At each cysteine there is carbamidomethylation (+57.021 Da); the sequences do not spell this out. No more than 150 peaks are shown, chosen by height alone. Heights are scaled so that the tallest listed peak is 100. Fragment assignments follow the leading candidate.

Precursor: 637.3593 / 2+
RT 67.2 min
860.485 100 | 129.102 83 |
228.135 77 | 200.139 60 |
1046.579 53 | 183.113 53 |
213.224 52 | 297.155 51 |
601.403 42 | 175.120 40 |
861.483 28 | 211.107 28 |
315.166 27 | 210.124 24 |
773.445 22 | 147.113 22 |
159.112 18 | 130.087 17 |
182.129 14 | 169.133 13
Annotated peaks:
y1 +R: 175.120
y5: 601.403
y7 +GD: 773.445
y8 +S: 860.485
y10 +SV: 1046.579
b2 +IN: 228.135
b3 +S: 315.166
b2-H2O: 210.124
b2-NH3: 211.107
b3-H2O: 297.155
a2: 200.139
y8+i: 861.483
Best hit: INSVSGDITVLR
Probability: 0.99
Molecular formula: C54H96N16O19 | Calculated monoisotopic mass: 1272.7038 Da | Precursor mass error: +0.2 ppm | Explained intensity: 67% | Cleavages seen: 6 of 11 | Neutral mass: 1272.704 Da | Stretches of unproven order: I1-N2, G6-D7, I8-L11

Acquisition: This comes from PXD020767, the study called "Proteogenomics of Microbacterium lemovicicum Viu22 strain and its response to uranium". Material from Microbacterium sp. LEw-1055 was analysed. Experimental condition: strain: Viu22. The protein sample was treated with trypsin for digestion. Data were collected on Q Exactive HF.